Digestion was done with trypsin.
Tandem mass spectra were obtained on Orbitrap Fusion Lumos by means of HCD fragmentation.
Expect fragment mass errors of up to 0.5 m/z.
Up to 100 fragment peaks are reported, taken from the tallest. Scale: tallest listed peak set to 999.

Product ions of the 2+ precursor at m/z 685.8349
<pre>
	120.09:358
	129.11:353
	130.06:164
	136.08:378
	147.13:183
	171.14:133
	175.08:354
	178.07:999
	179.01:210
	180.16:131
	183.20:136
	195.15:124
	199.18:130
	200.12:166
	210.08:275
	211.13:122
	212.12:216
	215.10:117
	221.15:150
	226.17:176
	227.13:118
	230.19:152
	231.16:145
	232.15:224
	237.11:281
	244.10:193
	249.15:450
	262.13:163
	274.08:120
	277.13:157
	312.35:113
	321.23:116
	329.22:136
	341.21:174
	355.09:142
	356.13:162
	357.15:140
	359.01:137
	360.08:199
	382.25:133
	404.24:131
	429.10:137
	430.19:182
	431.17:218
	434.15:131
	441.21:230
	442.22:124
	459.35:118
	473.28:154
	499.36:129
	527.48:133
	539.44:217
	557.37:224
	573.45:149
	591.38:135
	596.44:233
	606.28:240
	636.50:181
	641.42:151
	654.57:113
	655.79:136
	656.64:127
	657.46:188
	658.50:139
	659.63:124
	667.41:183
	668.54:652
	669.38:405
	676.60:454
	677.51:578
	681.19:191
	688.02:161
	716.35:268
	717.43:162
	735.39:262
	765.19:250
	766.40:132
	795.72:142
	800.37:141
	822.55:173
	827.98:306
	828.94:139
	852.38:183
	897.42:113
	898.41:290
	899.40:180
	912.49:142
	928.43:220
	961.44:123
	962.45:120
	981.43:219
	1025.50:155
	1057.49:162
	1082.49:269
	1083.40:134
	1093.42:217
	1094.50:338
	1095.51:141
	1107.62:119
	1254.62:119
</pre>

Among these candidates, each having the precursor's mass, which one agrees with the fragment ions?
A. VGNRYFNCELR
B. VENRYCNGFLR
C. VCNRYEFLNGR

C fits best.

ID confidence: very strong, 99%
Fragment matches: imm F 120.09; imm Y 136.08; y1 or a2 175.08; y2-NH3 215.10; y2 232.15; y4-H2O 441.21; y4 459.35; b4 473.28; y5 606.28; p-H2O(2+) 676.60; y6 735.39; y7 898.41; y7 M+1 899.40; b8 1025.50